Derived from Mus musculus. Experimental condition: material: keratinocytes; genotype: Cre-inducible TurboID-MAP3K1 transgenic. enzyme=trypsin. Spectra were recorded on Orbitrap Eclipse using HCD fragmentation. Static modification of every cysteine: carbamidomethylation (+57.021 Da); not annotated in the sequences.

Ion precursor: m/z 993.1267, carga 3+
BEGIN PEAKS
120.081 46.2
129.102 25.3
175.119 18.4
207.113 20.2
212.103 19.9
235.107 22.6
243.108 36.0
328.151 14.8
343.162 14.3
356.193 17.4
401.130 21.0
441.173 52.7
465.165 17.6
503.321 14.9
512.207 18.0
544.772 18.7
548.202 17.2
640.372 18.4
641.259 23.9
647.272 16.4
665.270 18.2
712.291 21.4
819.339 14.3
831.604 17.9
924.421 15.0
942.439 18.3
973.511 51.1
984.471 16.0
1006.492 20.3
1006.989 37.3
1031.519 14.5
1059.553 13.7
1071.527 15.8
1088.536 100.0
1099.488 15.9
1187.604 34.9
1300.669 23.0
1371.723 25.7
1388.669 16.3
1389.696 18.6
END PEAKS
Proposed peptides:
1. FSDDTVTAEPNNDAEALVN(+0.98)GFEHSGLVK (very likely)
Modified residues: deamidation on N19
Formula: C128H193N33O49
Error: -1.4 ppm
Backbone bonds with an ion: 11 of 27
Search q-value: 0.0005
Protein: Protein bicaudal D homolog 2 (Bicd2, Q921C5)
Taxon: Mus musculus
Peak labels: 1088.54 -> y10, 441.17 -> internal-PNND, 973.51 -> y9, 120.08 -> F immonium, 1006.99 -> y19++ isotope, 1187.60 -> y11, 1371.72 -> y13, 129.10 -> y1-H2O, 1300.67 -> y12, 235.11 -> b2, 1006.49 -> y19++, 207.11 -> a2, 212.10 -> internal-PN, 544.77 -> y10++, 640.37 -> y6, 665.27 -> b6, 512.21 -> internal-PNNDA, 465.17 -> b4, 548.20 -> b5-H2O, 647.27 -> b6-H2O, 503.32 -> y5, 819.34 -> b8-H2O